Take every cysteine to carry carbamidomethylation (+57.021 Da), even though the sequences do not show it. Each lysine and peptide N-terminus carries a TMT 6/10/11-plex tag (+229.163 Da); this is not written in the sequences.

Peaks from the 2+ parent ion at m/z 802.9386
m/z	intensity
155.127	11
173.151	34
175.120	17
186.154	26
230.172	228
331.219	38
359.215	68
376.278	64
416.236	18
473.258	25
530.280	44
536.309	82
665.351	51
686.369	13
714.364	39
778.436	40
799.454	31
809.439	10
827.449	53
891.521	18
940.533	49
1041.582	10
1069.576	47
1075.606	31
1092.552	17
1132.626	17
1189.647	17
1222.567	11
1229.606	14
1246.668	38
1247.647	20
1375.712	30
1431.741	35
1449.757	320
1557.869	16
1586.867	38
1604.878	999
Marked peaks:
parent	1604.878
intact tag	230.172
y2	536.309
b1	359.215
y1	376.278
b7	827.449
y3	665.351
b8	940.533
b9	1069.576
b4	530.280
y4	778.436
b6	714.364
a1	331.219
y10	1246.668
a7	799.454
y7	1075.606
b3	473.258
b2	416.236
y5	891.521
y9	1189.647
y8	1132.626
b10	1229.606
a6	686.369
a9	1041.582
b7-H2O	809.439
Peptide call: EGGGPSLLECK
Chance of being right: 0.99
Modifications: only the fixed ones | Chemical formula: C63[13C]8H119N15[15N]2O22S | Monoisotopic mass: 1603.8645 Da | Bonds covered: 9 of 10 | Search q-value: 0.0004 | Organism: Cupriavidus necator | Precursor neutral mass: 1603.863 Da | Residues whose order the peaks leave open: P5-S6

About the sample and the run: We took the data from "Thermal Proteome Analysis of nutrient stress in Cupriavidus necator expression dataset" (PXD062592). The sample was obtained from Cupriavidus necator H16. Sample conditions: strain: H16; material: cells. Proteolysis was carried out with trypsin. For these measurements the instrument was Q Exactive. These are deconvoluted peaks, so an ion of higher charge, the precursor included, can appear at its 1+ m/z.